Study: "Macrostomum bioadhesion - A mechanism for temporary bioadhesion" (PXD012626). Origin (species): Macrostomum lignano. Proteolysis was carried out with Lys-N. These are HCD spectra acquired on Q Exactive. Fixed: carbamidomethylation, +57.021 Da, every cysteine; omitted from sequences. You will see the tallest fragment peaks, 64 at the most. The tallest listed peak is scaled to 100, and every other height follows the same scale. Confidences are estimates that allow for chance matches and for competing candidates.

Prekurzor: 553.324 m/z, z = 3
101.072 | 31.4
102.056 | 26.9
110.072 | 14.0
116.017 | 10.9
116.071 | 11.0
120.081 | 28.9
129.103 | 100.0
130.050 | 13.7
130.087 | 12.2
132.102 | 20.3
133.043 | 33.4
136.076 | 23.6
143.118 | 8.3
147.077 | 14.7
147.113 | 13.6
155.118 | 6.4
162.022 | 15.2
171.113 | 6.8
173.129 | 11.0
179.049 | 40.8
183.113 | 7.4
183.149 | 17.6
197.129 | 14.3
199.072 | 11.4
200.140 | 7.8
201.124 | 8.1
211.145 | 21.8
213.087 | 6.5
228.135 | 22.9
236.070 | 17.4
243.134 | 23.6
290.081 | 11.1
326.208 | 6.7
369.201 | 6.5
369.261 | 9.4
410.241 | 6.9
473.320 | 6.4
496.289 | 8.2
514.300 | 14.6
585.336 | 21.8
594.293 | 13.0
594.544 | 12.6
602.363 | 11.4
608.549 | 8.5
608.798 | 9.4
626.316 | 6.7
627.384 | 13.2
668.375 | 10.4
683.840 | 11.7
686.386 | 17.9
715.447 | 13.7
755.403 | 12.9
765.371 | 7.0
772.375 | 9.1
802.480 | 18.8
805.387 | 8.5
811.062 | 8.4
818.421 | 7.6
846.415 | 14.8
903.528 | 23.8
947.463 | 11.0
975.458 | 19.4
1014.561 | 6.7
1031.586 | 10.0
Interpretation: KAVQSIQTSLERVAK
Match confidence: 99%
PTMs: none | Molecular formula: C71H128N22O23 | Explained intensity: 37% | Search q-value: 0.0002
Peak assignments: 147.113 [y1]; 473.320 [y4]; 602.363 [y5]; 715.447 [y6]; 802.480 [y7]; 903.528 [y8]; 1031.586 [y9]; 200.140 [b2]; 514.300 [b5]; 627.384 [b6]; 129.103 [y1-H2O]; 130.087 [y1-NH3]; 201.124 [y2-NH3]; 585.336 [y5-NH3]; 1014.561 [y9-NH3]; 183.113 [b2-NH3]; 410.241 [b4-NH3]; 496.289 [b5-H2O]; 101.072 [imm. Q]; 102.056 [imm. E]